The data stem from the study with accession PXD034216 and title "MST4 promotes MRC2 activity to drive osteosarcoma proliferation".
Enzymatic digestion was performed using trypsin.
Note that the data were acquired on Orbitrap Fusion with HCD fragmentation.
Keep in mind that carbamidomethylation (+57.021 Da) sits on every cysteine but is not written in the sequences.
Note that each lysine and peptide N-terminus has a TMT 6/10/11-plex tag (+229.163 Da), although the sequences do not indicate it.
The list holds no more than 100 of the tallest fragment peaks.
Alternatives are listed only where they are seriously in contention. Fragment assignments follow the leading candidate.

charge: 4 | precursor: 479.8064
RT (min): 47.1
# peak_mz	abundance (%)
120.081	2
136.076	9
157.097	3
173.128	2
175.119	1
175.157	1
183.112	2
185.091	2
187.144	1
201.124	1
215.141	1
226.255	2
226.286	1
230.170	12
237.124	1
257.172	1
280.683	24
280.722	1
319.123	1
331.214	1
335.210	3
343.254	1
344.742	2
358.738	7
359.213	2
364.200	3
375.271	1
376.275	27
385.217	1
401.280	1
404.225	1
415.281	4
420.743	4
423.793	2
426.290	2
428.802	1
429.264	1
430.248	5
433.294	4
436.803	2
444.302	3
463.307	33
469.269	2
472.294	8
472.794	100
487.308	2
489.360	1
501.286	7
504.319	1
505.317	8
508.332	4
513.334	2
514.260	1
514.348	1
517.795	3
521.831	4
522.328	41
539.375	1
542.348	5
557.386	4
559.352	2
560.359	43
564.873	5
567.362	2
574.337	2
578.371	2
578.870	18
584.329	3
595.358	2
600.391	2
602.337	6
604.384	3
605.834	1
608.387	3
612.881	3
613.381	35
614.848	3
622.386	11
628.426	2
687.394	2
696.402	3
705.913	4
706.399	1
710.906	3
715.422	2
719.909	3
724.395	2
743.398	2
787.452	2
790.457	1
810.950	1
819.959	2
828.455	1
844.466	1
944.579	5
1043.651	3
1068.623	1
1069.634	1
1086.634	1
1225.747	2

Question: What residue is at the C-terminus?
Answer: K (lysine).

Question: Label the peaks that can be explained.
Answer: 472.794 b4++, 560.359 y3, 522.328 b5++, 613.381 b7-H2O++, 463.307 y2, 376.275 y1, 280.683 y3++, 578.870 b6++, 230.170 intact tag, 622.386 b7++, 358.738 b2++, 944.579 b4, 542.348 y3-H2O, 415.281 b3++, 1043.651 b5, 157.097 int PS-CO, 185.091 int PS, 183.112 int IS-H2O, 1225.747 b7-H2O, 173.128 int IS-CO, 201.124 int IS

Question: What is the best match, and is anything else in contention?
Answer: KEIDVISIPSK
ID confidence: almost certain, 99%

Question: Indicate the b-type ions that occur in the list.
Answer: b2, b3, b4, b5, b6 and b7.

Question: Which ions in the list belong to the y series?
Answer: y1, y2 and y3.

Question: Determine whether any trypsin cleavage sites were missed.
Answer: n = 1; after K1.

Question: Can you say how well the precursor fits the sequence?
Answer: Referenced to the computed m/z of 479.8063, the error is +0.1 ppm.